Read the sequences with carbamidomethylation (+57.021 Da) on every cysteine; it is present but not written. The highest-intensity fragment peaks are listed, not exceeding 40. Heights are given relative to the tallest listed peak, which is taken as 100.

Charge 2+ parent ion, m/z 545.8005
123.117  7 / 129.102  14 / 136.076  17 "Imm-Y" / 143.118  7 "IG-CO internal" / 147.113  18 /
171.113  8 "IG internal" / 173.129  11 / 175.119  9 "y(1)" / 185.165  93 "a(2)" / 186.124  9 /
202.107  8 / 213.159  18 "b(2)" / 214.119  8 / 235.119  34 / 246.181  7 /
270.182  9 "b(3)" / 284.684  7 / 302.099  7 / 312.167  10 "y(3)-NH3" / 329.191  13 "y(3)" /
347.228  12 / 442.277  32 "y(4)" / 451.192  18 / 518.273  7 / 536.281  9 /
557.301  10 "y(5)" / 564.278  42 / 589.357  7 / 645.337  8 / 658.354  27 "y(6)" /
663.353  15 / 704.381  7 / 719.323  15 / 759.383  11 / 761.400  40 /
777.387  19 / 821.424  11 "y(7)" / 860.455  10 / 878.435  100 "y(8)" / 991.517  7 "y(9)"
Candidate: VIGYTDLPGR
How sure: 99%
Runners-up: n/a
Calculated mass: 1089.5819 Da | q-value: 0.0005 | Species: Escherichia coli | Measured neutral mass: 1089.586 Da | Residues the ladder does not order: P8-G9
Another precursor seems to contribute: HPSEIVNVGDEITVK (3+), giving y(1) 147.113, b(2) 235.119, y(2) 246.181, y(3) 347.228, b(4) 451.192, b(5) 564.278, y(5) 589.357, y(6) 704.381, y(7) 761.400, b(7) 777.387

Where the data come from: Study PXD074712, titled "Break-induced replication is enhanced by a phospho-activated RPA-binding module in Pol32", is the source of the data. The study covers Escherichia coli and Saccharomyces cerevisiae. Sample conditions: material: recombinant Trx-Pol32 RBM (aa 248-264) fusion protein expressed in E. coli; treatment: in vitro kinase reaction with TAP-tagged Cdc7. Digestion was done with trypsin. Mass spectrometer: Orbitrap Exploris 480. Fragmentation method: HCD.